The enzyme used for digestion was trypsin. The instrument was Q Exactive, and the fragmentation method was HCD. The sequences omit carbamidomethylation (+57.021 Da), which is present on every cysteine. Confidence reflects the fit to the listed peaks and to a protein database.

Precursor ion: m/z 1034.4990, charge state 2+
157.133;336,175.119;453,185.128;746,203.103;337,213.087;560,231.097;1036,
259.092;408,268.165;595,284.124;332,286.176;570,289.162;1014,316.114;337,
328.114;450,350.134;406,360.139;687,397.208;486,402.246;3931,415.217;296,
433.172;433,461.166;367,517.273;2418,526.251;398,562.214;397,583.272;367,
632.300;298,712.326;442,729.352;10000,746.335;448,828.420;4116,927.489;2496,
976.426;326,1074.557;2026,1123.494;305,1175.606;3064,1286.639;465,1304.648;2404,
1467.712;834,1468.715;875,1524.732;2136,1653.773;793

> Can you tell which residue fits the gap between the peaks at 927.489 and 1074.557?
The gap equals 147.068 and corresponds to phenylalanine (F), which has a residue mass of 147.068.

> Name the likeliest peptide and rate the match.
LATEEGYETFVVPDDIGGR
Reliability: confident, 99%
Runners-up: none

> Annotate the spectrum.
175.119 [y1] | 289.162 [y3] | 402.246 [y4] | 517.273 [y5] | 632.300 [y6] | 729.352 [y7] | 828.420 [y8] | 927.489 [y9] | 1074.557 [y10] | 1175.606 [y11] | 1304.648 [y12] | 1467.712 [y13] | 1524.732 [y14] | 1653.773 [y15] | 185.128 [b2] | 286.176 [b3] | 415.217 [b4] | 712.326 [y7-NH3] | 1286.639 [y12-H2O] | 268.165 [b3-H2O] | 397.208 [b4-H2O] | 526.251 [b5-H2O] | 583.272 [b6-H2O] | 746.335 [b7-H2O] | 976.426 [b9-H2O] | 1123.494 [b10-H2O] | 157.133 [a2] | 203.103 [int TE-CO] | 213.087 [int PD] | 231.097 [int TE] | 259.092 [int EE] | 316.114 [int EEG] | 328.114 [int PDD] | 350.134 [int EGY] | 360.139 [int TEE] | 1468.715 [y13 iso1]